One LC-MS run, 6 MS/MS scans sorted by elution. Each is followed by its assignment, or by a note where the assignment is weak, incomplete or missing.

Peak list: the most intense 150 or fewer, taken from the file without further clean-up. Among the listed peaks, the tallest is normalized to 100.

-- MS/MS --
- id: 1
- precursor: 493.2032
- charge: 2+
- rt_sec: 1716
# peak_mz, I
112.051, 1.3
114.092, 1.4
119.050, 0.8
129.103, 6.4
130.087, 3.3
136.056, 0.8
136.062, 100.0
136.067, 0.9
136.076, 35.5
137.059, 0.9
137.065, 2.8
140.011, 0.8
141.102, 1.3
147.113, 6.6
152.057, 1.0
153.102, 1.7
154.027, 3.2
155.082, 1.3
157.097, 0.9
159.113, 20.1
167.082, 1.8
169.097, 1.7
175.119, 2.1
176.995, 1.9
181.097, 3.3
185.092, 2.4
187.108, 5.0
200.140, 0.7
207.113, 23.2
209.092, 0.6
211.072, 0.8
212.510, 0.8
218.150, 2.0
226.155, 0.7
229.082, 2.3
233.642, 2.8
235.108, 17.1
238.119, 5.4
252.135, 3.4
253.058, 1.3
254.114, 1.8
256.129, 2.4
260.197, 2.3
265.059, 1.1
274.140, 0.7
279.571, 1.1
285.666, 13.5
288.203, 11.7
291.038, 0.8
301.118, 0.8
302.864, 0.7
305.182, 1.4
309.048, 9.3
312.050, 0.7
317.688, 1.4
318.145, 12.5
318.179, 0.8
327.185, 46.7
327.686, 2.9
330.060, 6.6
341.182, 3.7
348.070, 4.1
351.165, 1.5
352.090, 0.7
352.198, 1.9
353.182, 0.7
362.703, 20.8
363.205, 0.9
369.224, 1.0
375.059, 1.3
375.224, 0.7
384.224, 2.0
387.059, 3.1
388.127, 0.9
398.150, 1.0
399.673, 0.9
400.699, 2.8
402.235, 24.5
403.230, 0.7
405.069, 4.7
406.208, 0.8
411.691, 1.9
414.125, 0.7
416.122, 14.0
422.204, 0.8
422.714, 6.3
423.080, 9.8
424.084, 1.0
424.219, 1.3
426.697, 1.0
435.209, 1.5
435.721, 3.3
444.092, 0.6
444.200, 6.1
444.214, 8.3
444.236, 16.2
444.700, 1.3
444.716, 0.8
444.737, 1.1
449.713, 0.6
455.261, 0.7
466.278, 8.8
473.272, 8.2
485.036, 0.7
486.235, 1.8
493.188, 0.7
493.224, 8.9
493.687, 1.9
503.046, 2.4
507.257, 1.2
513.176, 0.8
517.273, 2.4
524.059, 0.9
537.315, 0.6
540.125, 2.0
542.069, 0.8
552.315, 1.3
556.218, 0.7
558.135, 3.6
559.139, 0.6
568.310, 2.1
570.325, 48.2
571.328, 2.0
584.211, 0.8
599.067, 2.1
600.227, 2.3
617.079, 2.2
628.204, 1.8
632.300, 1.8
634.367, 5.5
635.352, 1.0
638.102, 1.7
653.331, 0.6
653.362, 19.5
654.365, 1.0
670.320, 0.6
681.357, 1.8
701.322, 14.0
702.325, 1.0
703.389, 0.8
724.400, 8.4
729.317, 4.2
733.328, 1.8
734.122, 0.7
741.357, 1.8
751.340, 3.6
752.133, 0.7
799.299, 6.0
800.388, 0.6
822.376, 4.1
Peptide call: SVS[+79.9663]DNDIR
Probability correct: 90%
Assignments: 175.119 -> y1; 288.203 -> y2; 403.230 -> y3; 517.273 -> y4; 632.300 -> y5; 799.299 -> y6; 187.108 -> b2; 701.322 -> y6-98; 351.165 -> y6-98^2+; 800.388 -> y7-98; 400.699 -> y7-98^2+; 169.097 -> b2-18; 256.129 -> b3-98; 600.227 -> b6-98; 159.113 -> a2; 444.214 -> p-98^2+; 444.716 -> p-98^2+ isotope; 702.325 -> y6-98 isotope

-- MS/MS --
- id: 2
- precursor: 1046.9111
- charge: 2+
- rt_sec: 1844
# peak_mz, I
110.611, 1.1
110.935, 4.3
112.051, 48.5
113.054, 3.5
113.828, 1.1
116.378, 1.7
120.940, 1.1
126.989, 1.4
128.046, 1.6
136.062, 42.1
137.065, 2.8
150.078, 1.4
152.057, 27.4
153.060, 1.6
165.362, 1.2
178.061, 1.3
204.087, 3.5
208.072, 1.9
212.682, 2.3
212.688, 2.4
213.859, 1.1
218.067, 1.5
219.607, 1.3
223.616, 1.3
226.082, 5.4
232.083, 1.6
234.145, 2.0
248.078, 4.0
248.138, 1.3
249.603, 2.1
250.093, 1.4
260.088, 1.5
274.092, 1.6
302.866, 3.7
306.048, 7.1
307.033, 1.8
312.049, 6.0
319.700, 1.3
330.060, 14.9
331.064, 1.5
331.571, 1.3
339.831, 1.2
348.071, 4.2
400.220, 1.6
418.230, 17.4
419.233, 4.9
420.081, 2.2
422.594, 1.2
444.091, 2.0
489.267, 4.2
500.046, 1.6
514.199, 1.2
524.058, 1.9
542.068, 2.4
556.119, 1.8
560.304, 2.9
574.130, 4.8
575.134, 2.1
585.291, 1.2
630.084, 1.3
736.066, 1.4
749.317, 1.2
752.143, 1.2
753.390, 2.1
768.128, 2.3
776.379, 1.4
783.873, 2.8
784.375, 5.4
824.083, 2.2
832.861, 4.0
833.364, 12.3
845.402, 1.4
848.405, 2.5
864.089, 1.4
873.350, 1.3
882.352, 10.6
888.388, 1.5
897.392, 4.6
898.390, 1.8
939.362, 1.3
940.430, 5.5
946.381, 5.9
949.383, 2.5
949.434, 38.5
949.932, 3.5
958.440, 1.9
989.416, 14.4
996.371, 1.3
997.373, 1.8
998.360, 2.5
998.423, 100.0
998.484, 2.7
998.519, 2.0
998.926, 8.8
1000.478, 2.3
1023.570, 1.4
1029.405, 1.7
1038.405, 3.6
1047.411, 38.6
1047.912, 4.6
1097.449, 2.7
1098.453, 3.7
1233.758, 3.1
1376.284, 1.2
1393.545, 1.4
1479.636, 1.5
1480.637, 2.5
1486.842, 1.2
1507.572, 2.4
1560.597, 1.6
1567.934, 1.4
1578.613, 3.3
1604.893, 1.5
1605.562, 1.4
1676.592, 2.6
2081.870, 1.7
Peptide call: SDGAPASDS[+79.9663]KPGS[+79.9663]SEAAPSSK
Probability correct: 75%
Runners-up: SDGAPASDS[+79.9663]KPGSS[+79.9663]EAAPSSK - 5%
Too few site-determining ions to place the modification firmly.
Assignments (best match): 234.145 -> y2; 418.230 -> y4; 489.267 -> y5; 560.304 -> y6; 776.379 -> y8; 1097.449 -> y11; 1507.572 -> y14; 260.088 -> b3; 996.371 -> b10; 400.220 -> y4-18; 845.402 -> y9-98; 832.861 -> y17-98^2+; 1038.405 -> p-17^2+; 419.233 -> y4 isotope

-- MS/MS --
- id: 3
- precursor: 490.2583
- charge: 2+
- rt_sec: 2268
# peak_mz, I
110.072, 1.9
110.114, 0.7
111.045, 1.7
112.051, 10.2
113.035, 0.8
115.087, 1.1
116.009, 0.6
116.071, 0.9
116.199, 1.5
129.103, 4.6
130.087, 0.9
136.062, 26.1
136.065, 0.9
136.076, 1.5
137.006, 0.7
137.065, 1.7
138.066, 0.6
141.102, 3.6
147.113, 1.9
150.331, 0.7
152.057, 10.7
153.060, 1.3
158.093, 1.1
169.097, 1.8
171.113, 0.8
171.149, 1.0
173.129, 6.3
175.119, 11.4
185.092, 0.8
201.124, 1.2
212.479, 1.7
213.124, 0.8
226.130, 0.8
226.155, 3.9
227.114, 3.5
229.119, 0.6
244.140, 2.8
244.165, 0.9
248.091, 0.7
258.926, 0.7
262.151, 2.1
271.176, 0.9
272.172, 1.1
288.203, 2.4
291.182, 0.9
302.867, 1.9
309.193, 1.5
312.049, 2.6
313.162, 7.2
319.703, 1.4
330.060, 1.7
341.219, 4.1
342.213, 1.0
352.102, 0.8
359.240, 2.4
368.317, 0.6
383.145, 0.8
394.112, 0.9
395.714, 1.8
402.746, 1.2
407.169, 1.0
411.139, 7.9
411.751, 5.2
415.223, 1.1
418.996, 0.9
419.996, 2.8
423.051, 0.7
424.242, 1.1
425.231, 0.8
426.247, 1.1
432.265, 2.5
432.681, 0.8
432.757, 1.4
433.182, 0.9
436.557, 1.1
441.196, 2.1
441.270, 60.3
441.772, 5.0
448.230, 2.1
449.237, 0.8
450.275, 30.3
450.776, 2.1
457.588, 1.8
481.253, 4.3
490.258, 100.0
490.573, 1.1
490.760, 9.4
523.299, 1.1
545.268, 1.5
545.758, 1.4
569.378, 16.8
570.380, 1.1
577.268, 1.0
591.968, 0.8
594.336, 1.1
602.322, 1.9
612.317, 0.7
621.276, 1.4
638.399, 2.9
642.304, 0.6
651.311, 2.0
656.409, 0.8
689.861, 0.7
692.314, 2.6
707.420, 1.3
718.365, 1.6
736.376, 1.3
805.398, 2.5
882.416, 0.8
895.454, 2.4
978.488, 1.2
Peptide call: SRS[+79.9663]PLAIR
Probability correct: 99%
Assignments: 175.119 -> y1; 288.203 -> y2; 359.240 -> y3; 569.378 -> y5; 736.376 -> y6; 244.140 -> b2; 411.139 -> b3; 621.276 -> b5; 692.314 -> b6; 805.398 -> b7; 158.093 -> y1-17; 271.176 -> y2-17; 342.213 -> y3-17; 638.399 -> y6-98; 718.365 -> y6-18; 319.703 -> y6-98^2+; 226.130 -> b2-18; 227.114 -> b2-17; 313.162 -> b3-98; 394.112 -> b3-17; 523.299 -> b5-98; 262.151 -> b5-98^2+; 594.336 -> b6-98; 707.420 -> b7-98; 383.145 -> a3; 441.270 -> p-98^2+; 481.253 -> p-18^2+; 490.258 -> p^2+; 441.772 -> p-98^2+ isotope; 490.760 -> p^2+ isotope; 570.380 -> y5 isotope

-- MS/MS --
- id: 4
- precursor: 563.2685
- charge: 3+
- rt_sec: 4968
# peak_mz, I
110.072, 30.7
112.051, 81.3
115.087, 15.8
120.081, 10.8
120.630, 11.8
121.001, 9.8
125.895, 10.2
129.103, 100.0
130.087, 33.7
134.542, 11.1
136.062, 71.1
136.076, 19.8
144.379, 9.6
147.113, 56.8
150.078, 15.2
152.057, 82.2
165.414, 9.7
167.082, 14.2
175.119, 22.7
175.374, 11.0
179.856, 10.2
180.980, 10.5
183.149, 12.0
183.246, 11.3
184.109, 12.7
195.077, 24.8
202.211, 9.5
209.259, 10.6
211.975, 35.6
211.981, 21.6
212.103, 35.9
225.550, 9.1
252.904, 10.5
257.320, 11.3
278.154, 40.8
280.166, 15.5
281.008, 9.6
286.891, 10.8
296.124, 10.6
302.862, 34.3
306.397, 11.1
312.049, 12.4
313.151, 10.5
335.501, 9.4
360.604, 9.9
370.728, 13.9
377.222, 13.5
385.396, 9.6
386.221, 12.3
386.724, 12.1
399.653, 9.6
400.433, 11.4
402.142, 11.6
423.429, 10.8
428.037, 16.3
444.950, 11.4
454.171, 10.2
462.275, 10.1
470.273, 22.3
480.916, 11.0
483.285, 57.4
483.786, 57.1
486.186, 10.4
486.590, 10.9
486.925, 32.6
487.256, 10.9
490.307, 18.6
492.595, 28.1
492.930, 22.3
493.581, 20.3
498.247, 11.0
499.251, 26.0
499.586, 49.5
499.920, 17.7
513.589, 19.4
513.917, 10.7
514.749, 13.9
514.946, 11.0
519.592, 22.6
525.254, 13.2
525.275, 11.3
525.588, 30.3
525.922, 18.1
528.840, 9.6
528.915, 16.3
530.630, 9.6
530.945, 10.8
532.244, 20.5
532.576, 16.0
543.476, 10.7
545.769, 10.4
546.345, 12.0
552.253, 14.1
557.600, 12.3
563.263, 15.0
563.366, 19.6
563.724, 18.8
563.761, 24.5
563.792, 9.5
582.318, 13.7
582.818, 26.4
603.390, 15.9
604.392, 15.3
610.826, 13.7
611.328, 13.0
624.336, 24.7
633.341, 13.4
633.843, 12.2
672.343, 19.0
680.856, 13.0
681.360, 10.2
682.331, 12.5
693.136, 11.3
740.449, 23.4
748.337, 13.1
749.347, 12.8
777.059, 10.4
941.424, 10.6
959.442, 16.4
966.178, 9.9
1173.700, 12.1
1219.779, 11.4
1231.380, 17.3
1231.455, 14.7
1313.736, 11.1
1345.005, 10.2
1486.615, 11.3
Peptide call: NPNTS[+79.9663]EPQHLLVMK
Probability correct: 95%
Assignments: 147.113 -> y1; 278.154 -> y2; 377.222 -> y3; 490.307 -> y4; 603.390 -> y5; 740.449 -> y6; 370.728 -> y6^2+; 483.285 -> y8^2+; 525.254 -> y13^3+; 212.103 -> b2; 129.103 -> y1-18; 130.087 -> y1-17; 582.318 -> y10-98^2+; 195.077 -> b2-17; 184.109 -> a2; 313.151 -> PNT internal; 110.072 -> H immonium; 483.786 -> y8^2+ isotope

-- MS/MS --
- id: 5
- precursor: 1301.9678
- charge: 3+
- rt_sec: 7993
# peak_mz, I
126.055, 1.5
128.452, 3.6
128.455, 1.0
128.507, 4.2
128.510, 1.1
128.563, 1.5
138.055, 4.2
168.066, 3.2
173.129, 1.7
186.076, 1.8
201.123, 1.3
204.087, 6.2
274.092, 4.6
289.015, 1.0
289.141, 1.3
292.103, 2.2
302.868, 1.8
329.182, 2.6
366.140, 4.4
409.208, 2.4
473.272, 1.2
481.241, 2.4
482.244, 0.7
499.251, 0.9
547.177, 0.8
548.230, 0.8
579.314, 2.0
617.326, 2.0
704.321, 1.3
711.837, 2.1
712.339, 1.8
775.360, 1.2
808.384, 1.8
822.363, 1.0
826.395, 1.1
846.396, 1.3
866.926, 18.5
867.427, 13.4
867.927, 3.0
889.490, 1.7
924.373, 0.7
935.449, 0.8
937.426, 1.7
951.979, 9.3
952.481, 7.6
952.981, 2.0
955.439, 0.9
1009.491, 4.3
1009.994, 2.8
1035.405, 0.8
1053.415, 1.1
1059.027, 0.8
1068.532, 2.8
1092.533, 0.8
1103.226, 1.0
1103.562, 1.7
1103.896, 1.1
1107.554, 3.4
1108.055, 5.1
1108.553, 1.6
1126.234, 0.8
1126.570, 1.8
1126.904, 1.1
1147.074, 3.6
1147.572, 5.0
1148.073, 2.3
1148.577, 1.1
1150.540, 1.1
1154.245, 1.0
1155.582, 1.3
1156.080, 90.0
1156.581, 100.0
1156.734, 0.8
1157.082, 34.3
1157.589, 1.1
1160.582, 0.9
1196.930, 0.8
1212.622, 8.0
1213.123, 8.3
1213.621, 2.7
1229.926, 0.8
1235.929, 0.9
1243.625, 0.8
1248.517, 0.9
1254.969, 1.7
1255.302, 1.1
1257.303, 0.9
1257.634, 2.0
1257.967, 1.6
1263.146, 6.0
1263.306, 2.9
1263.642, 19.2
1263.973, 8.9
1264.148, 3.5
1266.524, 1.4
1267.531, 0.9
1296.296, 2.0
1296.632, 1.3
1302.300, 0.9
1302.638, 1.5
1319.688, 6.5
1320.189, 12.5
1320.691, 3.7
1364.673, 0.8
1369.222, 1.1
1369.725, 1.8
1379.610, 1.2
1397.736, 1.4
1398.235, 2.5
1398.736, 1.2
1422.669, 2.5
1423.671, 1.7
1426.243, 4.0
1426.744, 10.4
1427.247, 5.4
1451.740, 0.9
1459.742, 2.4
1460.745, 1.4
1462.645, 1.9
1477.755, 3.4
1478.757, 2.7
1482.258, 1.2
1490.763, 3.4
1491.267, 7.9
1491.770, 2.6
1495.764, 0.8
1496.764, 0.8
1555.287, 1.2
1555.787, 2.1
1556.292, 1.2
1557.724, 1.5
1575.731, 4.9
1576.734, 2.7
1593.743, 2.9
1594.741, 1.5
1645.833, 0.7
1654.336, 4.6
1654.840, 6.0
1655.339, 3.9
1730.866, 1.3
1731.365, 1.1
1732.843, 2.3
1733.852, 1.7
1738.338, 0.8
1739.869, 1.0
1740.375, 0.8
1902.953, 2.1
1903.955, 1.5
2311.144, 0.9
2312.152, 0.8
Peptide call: SIQTS[+79.9663]PTEEGGVLTLPPVDGLPGRPPC[+57.0215]PPGAESGPQTK
Probability correct: 85%
Runners-up: SIQT[+79.9663]SPTEEGGVLTLPPVDGLPGRPPC[+57.0215]PPGAESGPQTK - 15%
Too few site-determining ions to place the modification firmly.
Assignments (best match): 473.272 -> y4; 617.326 -> y6; 409.208 -> y8^2+; 1068.532 -> y11; 1422.669 -> y14; 711.837 -> y14^2+; 1732.843 -> y17; 866.926 -> y17^2+; 1902.953 -> y19; 951.979 -> y19^2+; 1009.491 -> y20^2+; 1059.027 -> y21^2+; 1107.554 -> y22^2+; 2311.144 -> y23; 1156.080 -> y23^2+; 1212.622 -> y24^2+; 1263.146 -> y25^2+; 1319.688 -> y26^2+; 1369.222 -> y27^2+; 1397.736 -> y28^2+; 1426.243 -> y29^2+; 1490.763 -> y30^2+; 1555.287 -> y31^2+; 1654.336 -> y33^2+; 201.123 -> b2; 329.182 -> b3; 924.373 -> b8; 1053.415 -> b9; 1266.524 -> b12; 1379.610 -> b13; 1593.743 -> b15; 1147.074 -> y23-18^2+; 1482.258 -> y30-17^2+; 1645.833 -> y33-17^2+; 499.251 -> b5-98; 826.395 -> b8-98; 955.439 -> b9-98; 1035.405 -> b9-18; 1248.517 -> b12-18; 1462.645 -> b14-18; 1495.764 -> b15-98; 1575.731 -> b15-18; 173.129 -> a2; 1296.296 -> p-17^3+; 579.314 -> PPVDGL internal; 712.339 -> y14^2+ isotope; 867.427 -> y17^2+ isotope; 867.927 -> y17^2+ 2nd isotope; 952.481 -> y19^2+ isotope; 952.981 -> y19^2+ 2nd isotope; 1009.994 -> y20^2+ isotope; 1108.055 -> y22^2+ isotope; 1108.553 -> y22^2+ 2nd isotope; 1147.572 -> y23-18^2+ isotope; 1148.073 -> y23-18^2+ 2nd isotope; 1148.577 -> y23-18^2+ 3rd isotope; 1156.581 -> y23^2+ isotope; 1157.082 -> y23^2+ 2nd isotope; 1157.589 -> y23^2+ 3rd isotope; 1213.123 -> y24^2+ isotope; 1213.621 -> y24^2+ 2nd isotope; 1267.531 -> b12 isotope; 1296.632 -> p-17^3+ isotope; 1320.189 -> y26^2+ isotope; 1320.691 -> y26^2+ 2nd isotope; 1369.725 -> y27^2+ isotope; 1398.235 -> y28^2+ isotope; 1398.736 -> y28^2+ 2nd isotope; 1423.671 -> y14 isotope; 1426.744 -> y29^2+ isotope; 1427.247 -> y29^2+ 2nd isotope; 1491.267 -> y30^2+ isotope; 1491.770 -> y30^2+ 2nd isotope; 1496.764 -> b15-98 isotope; 1555.787 -> y31^2+ isotope; 1556.292 -> y31^2+ 2nd isotope; 1576.734 -> b15-18 isotope; 1594.741 -> b15 isotope; 1654.840 -> y33^2+ isotope; 1655.339 -> y33^2+ 2nd isotope; 1733.852 -> y17 isotope; 1903.955 -> y19 isotope; 2312.152 -> y23 isotope

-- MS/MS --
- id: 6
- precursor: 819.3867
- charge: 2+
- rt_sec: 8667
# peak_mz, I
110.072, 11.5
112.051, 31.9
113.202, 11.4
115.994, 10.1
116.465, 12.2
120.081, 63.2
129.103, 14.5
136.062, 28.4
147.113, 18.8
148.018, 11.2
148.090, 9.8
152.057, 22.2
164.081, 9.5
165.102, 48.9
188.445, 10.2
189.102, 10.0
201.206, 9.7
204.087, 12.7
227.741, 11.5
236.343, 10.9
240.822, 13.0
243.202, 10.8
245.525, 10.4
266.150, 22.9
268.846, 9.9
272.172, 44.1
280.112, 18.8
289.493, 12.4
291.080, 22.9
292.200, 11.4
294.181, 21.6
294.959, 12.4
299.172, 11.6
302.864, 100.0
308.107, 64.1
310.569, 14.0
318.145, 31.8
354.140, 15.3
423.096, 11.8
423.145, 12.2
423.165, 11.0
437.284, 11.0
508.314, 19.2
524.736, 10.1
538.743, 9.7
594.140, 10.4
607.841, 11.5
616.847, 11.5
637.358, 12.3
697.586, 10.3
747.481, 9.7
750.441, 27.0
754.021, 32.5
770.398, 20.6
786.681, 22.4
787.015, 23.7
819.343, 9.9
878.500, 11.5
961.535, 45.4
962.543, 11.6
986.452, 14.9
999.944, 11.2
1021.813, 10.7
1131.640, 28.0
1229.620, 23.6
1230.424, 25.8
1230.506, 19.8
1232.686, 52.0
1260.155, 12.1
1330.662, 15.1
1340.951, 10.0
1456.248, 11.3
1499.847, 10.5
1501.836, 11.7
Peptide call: FC[+57.0215]TGLT[+79.9663]QIETLFK
Probability correct: 99%
Assignments: 147.113 -> y1; 294.181 -> y2; 508.314 -> y4; 637.358 -> y5; 750.441 -> y6; 878.500 -> y7; 1229.620 -> y10; 1330.662 -> y11; 308.107 -> b2; 129.103 -> y1-18; 961.535 -> y8-98; 1131.640 -> y10-98; 1232.686 -> y11-98; 616.847 -> y11-98^2+; 280.112 -> a2; 770.398 -> p-98^2+; 423.165 -> LT[+79.9663]Q internal; 120.081 -> F immonium; 962.543 -> y8-98 isotope

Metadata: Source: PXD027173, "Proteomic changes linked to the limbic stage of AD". The sample was sourced from Homo sapiens. Sample details: material: brain tissue, entorhinal cortex; clinical group: Alzheimer's disease (Braak stage III-IV); extract: Fe(III)-IMAC phosphopeptide enrichment. For digestion, trypsin was used. Fragmentation by HCD; spectra measured on Q Exactive HF.